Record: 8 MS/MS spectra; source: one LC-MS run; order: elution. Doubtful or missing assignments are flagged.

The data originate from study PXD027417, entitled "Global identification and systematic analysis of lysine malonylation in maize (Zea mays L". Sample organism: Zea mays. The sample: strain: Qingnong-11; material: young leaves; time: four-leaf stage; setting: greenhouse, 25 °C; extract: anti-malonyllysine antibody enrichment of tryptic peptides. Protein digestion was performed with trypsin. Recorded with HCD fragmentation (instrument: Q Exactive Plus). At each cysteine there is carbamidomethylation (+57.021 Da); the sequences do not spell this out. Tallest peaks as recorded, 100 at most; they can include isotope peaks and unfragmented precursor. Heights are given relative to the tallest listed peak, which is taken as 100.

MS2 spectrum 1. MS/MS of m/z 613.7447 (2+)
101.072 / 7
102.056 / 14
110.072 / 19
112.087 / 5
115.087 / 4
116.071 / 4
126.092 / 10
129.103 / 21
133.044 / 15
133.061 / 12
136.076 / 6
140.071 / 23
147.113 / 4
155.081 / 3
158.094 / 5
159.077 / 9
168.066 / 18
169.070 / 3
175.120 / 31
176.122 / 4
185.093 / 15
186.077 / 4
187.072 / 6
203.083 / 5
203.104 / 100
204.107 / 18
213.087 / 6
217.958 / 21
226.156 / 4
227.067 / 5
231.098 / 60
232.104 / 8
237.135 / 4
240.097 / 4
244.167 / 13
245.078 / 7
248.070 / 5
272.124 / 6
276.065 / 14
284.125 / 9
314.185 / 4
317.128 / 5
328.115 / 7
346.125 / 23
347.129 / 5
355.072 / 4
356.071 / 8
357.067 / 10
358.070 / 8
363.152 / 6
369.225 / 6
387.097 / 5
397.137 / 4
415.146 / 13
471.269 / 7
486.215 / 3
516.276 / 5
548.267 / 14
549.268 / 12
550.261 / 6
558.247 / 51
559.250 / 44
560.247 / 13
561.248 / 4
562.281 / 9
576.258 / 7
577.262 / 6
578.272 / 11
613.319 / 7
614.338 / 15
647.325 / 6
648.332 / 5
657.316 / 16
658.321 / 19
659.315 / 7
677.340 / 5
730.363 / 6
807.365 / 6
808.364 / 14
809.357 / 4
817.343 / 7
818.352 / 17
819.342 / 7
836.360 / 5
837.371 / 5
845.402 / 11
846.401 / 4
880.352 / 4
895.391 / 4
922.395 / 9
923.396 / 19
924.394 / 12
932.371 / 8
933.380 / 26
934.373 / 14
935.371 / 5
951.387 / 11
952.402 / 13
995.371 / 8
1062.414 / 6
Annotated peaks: none
Call: unknown
Neutral mass: 1225.475 Da

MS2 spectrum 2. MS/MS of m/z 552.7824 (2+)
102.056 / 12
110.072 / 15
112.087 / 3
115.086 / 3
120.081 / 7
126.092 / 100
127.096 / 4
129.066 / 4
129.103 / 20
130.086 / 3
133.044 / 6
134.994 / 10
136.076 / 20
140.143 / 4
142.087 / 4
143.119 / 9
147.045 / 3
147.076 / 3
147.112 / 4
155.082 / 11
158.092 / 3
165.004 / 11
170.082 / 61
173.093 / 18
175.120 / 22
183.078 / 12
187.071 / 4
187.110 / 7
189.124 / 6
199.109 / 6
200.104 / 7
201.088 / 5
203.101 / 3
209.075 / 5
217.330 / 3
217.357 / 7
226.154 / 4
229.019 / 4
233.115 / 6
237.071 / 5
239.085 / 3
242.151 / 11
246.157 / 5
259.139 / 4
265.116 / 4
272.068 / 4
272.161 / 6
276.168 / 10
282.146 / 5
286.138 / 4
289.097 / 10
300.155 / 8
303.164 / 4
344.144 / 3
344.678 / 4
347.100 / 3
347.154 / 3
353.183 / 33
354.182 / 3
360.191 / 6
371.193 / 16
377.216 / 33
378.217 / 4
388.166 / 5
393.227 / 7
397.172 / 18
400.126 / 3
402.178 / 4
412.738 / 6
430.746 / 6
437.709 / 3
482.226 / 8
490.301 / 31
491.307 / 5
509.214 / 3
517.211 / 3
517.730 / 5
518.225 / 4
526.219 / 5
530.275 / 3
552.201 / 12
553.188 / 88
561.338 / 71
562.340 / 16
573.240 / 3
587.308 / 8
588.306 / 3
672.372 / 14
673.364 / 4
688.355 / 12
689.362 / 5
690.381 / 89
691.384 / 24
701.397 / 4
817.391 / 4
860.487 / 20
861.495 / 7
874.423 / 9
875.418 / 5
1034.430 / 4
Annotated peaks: y1 at 175.120 | y2 at 276.168 | y3 at 377.216 | y4 at 490.301 | y5 at 561.338 | y6 at 690.381 | b2 at 201.088 | y1-NH3 at 158.092 | y2-NH3 at 259.139 | y3-NH3 at 360.191 | y6-H2O at 672.372 | b2-H2O at 183.078 | b3-H2O at 397.172 | b4-H2O at 526.219 | a1 at 102.056 | a2 at 173.093 | imm(R-NH3) at 112.087 | y3 13C at 378.217 | y4 13C at 491.307 | y5 13C at 562.340 | y6 13C at 691.384
Call: EAK[Malonyl]EALTTR (0.98)
Bonds covered: 7 of 8
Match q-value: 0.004
Neutral mass: 1103.550 Da

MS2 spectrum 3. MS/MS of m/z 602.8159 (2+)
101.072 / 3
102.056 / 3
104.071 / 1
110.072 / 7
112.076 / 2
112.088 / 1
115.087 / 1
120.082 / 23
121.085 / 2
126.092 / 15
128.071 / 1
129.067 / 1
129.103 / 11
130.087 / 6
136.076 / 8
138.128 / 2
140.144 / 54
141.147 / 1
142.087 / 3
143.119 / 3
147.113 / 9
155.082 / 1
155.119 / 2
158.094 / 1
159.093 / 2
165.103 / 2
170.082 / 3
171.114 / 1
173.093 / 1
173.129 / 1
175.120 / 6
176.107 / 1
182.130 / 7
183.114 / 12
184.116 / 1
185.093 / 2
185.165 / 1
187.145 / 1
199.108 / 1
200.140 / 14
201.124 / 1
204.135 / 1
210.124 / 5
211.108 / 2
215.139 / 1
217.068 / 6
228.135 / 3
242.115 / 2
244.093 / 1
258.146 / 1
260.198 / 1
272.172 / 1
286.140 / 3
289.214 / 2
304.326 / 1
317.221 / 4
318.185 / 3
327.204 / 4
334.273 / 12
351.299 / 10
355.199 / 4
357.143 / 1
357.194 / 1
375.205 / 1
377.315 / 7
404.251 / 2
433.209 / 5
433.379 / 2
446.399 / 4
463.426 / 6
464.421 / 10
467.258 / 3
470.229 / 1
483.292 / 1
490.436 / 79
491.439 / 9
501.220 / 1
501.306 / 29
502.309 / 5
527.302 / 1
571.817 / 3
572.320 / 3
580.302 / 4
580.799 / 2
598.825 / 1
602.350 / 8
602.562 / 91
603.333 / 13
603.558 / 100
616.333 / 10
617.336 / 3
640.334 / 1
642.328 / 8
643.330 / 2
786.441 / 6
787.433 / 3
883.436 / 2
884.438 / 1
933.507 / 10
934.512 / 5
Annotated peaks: y1 at 147.113 | y2 at 260.198 | y3 at 317.221 | y4 at 404.251 | y5 at 501.306 | y6 at 616.333 | b2 at 228.135 | b3 at 375.205 | y1-H2O at 129.103 | y1-NH3 at 130.087 | y5-H2O at 483.292 | b2-H2O at 210.124 | b2-NH3 at 211.108 | b3-H2O at 357.194 | a1 at 101.072 | a2 at 200.140 | internal PSG at 242.115 | internal SGI at 258.146 | internal PSGI at 355.199 | internal DPSG at 357.143 | imm(F) at 120.082 | imm(F) 13C at 121.085 | y5 13C at 502.309 | y6 13C at 617.336
Call: QVFK[Malonyl]DPSGIK (0.98)
Bonds covered: 8 of 9
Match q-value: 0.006
Neutral mass: 1203.617 Da

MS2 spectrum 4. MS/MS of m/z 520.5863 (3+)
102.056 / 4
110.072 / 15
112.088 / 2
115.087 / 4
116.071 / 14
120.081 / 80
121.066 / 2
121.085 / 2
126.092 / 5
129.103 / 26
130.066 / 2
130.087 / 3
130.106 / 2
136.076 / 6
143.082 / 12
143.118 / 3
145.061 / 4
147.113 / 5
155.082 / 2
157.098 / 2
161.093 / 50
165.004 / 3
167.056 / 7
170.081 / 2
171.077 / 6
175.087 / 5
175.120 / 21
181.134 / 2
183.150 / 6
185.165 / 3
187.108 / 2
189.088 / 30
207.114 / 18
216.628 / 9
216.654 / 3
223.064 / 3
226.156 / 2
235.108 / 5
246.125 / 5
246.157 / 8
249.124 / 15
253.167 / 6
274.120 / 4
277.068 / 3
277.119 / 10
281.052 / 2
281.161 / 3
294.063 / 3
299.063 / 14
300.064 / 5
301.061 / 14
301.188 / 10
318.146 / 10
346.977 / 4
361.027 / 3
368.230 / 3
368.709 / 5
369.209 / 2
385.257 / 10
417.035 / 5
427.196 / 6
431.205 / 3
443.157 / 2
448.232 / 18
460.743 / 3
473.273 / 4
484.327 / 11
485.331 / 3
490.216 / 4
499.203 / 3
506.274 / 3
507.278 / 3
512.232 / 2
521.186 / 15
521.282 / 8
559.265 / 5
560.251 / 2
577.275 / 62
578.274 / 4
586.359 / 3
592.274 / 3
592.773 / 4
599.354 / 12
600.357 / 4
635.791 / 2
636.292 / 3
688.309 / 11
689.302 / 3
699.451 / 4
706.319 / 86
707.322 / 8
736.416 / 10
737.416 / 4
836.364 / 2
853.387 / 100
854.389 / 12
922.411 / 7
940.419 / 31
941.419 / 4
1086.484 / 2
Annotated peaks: none
Call: no peptide assigned
Neutral mass: 1558.737 Da

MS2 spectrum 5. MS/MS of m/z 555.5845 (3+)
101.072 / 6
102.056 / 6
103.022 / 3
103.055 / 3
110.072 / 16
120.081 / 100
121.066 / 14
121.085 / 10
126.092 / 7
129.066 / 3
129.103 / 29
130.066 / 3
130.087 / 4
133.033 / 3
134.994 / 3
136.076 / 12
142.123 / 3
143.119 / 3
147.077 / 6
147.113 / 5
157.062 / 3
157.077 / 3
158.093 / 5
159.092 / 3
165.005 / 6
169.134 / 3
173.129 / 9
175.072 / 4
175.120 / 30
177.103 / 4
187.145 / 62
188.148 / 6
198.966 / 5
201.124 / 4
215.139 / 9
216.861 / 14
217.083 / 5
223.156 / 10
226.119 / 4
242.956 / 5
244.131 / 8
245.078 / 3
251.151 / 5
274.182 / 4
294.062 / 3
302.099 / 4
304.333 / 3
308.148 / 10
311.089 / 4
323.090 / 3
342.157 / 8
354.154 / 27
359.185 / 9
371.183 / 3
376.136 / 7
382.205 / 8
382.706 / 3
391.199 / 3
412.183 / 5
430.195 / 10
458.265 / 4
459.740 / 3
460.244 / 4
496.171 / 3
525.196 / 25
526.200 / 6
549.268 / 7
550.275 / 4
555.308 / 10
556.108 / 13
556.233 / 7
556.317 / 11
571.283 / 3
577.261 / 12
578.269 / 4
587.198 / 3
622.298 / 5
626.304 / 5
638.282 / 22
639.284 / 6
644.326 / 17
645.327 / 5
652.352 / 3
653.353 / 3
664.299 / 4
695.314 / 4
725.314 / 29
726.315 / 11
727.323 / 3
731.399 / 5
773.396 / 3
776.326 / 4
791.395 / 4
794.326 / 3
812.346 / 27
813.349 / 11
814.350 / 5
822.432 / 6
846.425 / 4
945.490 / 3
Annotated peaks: none
Call: no confident match
Neutral mass: 1663.732 Da

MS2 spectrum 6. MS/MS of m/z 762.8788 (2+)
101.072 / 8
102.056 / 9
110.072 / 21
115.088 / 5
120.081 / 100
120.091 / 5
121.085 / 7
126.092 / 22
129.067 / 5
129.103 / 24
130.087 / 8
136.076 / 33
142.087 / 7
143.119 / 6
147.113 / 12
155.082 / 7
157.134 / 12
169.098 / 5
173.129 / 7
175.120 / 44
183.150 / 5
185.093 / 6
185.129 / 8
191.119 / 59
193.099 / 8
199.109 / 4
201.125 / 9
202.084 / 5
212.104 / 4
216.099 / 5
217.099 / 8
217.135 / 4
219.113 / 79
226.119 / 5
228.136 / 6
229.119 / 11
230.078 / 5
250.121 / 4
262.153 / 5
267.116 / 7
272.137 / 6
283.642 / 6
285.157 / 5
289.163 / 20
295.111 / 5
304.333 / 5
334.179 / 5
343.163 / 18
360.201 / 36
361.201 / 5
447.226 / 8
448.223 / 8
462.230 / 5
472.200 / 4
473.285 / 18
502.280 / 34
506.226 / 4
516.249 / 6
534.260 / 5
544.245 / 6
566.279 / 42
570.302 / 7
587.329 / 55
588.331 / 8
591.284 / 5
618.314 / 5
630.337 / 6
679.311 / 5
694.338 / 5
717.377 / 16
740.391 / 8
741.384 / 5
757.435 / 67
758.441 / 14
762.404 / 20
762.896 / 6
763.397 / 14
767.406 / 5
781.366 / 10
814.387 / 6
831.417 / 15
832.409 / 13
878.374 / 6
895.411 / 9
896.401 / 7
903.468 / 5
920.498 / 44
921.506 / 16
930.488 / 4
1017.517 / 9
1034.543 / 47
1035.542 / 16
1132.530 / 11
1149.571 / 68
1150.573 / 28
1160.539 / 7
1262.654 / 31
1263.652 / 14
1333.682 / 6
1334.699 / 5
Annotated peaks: y1 at 175.120 | y2 at 289.163 | y3 at 360.201 | y4 at 473.285 | y5 at 587.329 | b2 at 219.113 | b4 at 447.226 | y2-NH3 at 272.137 | y5-NH3 at 570.302 | b5-NH3 at 544.245 | a2 at 191.119 | internal LDN at 343.163 | internal LDNY at 506.226 | imm(F) at 120.081 | imm(Y) at 136.076 | imm(F) 13C at 121.085 | y3 13C at 361.201 | y5 13C at 588.331
Call: FALDNYK[Malonyl]NLANR (0.95)
Bonds covered: 7 of 11
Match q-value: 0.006
Neutral mass: 1523.743 Da

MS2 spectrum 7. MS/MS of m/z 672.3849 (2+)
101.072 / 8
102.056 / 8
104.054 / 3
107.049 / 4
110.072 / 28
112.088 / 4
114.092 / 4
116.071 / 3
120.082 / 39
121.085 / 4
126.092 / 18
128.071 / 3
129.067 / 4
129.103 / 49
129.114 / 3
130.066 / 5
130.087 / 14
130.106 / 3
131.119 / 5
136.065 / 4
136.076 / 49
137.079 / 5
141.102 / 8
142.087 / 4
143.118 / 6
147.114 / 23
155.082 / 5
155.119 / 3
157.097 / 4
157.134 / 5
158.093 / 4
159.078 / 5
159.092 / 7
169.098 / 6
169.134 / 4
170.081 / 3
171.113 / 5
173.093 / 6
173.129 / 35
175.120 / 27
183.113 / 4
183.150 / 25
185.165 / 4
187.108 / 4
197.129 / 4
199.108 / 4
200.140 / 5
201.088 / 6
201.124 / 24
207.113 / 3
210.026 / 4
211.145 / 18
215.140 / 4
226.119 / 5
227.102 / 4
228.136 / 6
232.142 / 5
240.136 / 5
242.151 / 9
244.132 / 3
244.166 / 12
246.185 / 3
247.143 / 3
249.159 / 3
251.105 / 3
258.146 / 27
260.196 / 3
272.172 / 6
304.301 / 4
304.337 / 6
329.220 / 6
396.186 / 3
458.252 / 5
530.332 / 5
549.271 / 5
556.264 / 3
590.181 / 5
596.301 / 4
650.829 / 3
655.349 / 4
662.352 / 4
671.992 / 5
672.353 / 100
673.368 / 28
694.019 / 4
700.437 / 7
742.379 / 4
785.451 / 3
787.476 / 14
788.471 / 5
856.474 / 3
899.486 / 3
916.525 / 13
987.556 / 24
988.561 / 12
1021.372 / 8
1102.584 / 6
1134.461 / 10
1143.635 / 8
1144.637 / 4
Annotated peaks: y1 at 147.114 | y2 at 246.185 | y5 at 530.332 | y7 at 700.437 | y8 at 787.476 | y9 at 916.525 | y10 at 987.556 | y12 at 1143.635 | b2 at 201.124 | b3 at 258.146 | y1-H2O at 129.103 | y1-NH3 at 130.087 | y9-NH3 at 899.486 | b2-H2O at 183.113 | b3-H2O at 240.136 | a2 at 173.129 | internal GVA at 228.136 | imm(E) at 102.056 | y8 13C at 788.471 | y10 13C at 988.561 | y12 13C at 1144.637
Call: SLGVAESGLGNLVK (0.95)
Bonds covered: 9 of 13
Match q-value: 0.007
Neutral mass: 1342.755 Da

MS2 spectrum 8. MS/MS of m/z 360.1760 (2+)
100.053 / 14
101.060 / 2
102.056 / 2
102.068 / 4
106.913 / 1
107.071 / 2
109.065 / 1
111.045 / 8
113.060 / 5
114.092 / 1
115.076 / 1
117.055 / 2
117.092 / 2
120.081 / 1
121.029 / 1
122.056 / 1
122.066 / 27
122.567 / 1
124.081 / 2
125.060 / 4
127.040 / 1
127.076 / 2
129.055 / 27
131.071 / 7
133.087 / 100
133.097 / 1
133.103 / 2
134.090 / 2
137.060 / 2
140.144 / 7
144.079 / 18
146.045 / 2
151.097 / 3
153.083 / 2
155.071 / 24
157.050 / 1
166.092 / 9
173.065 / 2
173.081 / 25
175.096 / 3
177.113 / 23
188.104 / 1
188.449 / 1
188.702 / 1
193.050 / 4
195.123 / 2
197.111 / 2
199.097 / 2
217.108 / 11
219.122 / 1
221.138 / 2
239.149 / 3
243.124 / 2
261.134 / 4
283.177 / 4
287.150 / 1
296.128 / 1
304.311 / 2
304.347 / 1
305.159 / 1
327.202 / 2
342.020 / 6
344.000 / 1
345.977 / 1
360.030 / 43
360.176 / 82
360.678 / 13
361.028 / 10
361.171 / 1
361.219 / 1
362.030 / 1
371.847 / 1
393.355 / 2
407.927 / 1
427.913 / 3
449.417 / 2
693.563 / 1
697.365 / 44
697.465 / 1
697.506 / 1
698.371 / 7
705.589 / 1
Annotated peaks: none
Call: no peptide assigned
Neutral mass: 718.337 Da